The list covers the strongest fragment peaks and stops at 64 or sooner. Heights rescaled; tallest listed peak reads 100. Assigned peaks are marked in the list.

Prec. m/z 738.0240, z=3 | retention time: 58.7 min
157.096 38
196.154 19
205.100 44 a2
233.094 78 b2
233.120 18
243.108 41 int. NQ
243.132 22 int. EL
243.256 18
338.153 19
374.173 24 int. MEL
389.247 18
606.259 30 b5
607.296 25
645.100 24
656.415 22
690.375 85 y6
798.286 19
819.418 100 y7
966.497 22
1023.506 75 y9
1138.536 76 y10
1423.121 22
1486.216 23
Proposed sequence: TMMELLNQLDGFESTQNIK - strong, 90%
Bonds covered: 6 of 18; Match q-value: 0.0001; From protein: Putative tat-binding family protein (TGGT1_261010, A0A125YT32); Taxon: Toxoplasma gondii

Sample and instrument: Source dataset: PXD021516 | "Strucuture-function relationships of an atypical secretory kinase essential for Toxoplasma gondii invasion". organism=Toxoplasma gondii GT1. Toxoplasma gondii tachyzoites with the rhoptry kinase RON13 knocked down were compared with parental parasites. RON4 was immunoprecipitated and analysed by mass spectrometry to study the RON complex. The study aims to show how RON13 affects phosphorylation and invasion. Peptides were generated by digestion with trypsin. Recorded on Q Exactive Plus.